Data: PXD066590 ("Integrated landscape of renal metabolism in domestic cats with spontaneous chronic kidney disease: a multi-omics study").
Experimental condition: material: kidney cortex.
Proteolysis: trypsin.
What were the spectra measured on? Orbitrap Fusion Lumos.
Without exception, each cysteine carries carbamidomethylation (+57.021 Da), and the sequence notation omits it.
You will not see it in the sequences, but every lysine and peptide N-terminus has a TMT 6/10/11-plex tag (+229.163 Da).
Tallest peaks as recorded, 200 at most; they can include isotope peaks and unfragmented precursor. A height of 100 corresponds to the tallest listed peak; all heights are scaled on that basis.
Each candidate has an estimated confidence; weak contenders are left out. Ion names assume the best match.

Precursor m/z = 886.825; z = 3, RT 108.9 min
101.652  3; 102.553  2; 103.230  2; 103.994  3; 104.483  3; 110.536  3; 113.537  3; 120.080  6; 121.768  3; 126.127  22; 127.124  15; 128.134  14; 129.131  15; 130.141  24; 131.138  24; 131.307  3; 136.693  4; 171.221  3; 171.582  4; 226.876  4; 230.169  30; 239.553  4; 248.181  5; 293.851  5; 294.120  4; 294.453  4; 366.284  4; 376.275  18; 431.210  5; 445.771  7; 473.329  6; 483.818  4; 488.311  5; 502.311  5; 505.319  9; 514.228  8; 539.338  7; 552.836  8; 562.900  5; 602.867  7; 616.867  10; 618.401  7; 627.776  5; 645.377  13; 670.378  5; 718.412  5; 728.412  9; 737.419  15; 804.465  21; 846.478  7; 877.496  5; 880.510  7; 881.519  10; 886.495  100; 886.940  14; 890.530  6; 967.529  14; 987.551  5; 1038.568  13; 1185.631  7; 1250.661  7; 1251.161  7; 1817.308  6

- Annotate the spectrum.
  y1 at 376.28 | y2 at 505.32 | y3 at 618.40 | y5 at 804.47 | y6 at 967.53 | y7 at 1038.57 | y8 at 1185.63 | b4 at 890.53 | b4^2 at 445.77 | b5^2 at 502.31 | b6^2 at 552.84 | b7^2 at 616.87 | b8^2 at 645.38 | b10^2 at 737.42 | b12^2 at 846.48 | b10-H2O^2 at 728.41 | immonium F at 120.08 | cleaved tag at 230.17 | tag reporter at 126.13 | tag reporter at 127.12 | tag reporter at 128.13 | tag reporter at 129.13 | tag reporter at 130.14 | tag reporter at 131.14

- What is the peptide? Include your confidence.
  KDTSITQGPSFAYGELEK
Probability correct: 0.99

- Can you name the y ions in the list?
  y1, y2, y3, y5, y6, y7 and y8.

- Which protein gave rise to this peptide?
  Myosin heavy chain 11 (MYH11, A0ABI7XLU1), residues 206 to 223.

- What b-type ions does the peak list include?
  b4, b5, b6, b7, b8, b10 and b12.